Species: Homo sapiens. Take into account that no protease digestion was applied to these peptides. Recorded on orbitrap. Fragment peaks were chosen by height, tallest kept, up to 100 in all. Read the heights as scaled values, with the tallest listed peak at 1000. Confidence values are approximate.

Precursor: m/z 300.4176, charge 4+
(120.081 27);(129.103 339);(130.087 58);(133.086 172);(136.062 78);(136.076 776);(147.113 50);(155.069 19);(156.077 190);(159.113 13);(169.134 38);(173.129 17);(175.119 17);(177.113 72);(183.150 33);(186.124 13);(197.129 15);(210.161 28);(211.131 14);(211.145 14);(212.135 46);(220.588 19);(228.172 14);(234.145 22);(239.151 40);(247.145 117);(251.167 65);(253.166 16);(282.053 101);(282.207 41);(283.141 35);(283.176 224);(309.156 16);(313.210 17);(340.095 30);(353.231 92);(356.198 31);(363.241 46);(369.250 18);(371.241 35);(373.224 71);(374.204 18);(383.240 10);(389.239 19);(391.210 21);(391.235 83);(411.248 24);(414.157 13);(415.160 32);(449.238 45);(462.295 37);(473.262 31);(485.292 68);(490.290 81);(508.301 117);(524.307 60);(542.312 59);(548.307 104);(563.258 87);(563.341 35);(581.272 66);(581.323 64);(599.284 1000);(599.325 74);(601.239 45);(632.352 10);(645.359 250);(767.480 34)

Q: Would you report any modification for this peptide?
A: No modification to report.

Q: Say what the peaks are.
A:
Y immonium	136.076
y1	156.077
b2-H2O	210.161
b2-NH3	211.145
b2	228.172
PVR internal	353.231
a3	363.241
b3-H2O	373.224
b3	391.235
y3	449.238
PVRH internal	490.290
y4	548.307
y5	645.359

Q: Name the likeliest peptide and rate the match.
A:
* KVYYPVRHH | 0.99

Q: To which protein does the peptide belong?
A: Transformation/transcription domain-associated protein (TRRAP, Q9Y4A5), residues 1972 to 1980.